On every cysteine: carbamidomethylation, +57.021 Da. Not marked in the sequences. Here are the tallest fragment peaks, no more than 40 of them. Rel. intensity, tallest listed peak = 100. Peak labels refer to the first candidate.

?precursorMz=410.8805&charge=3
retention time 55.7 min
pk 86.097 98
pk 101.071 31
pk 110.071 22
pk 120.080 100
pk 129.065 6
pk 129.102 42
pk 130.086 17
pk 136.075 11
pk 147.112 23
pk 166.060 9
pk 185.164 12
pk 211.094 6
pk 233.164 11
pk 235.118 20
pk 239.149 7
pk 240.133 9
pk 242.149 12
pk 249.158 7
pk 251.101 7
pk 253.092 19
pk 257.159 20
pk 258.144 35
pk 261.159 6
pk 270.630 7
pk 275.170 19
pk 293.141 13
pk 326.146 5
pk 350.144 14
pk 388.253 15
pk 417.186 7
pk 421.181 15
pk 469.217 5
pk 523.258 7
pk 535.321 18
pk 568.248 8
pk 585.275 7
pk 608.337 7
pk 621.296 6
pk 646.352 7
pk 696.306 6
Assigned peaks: {"86.097": "imm(L/I)", "101.071": "imm(Q)", "110.071": "imm(H)", "120.080": "imm(F)", "129.102": "y1-H2O", "130.086": "y1-NH3", "147.112": "y1", "211.094": "b4++", "233.164": "internal FI-CO", "235.118": "internal PH", "242.149": "internal IQ", "253.092": "internal HD", "257.159": "y2-H2O", "258.144": "y2-NH3", "261.159": "internal FI", "275.170": "y2", "350.144": "internal PHD", "388.253": "y3", "421.181": "b4", "523.258": "y8-NH3++", "535.321": "y4", "568.248": "b5", "646.352": "y5-NH3", "696.306": "b6"}
Putative peptide: APHDFQFIQK
Reliability: 99%
Modified residues: none
Elemental formula: C58H83N15O15
Monoisotopic mass: 1229.6193 Da
Bonds covered: 6 of 9
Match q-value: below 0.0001
Source protein: dipeptidyl-peptidase IV (DPP9, A0A671VDL2)
Organism: Sparus aurata
Precursor neutral mass: 1229.620 Da
Residues the ladder does not order: A1-D4

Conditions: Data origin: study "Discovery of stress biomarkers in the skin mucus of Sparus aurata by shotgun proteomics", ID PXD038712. The sample analysed here came from Sparus aurata. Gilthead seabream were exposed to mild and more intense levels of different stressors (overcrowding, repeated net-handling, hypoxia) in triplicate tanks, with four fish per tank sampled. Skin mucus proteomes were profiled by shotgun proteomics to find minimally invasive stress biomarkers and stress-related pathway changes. Recorded for this sample: material: skin mucus; treatment: hypoxia. The peptides result from digestion with trypsin. Mass spectrometer used: Q Exactive.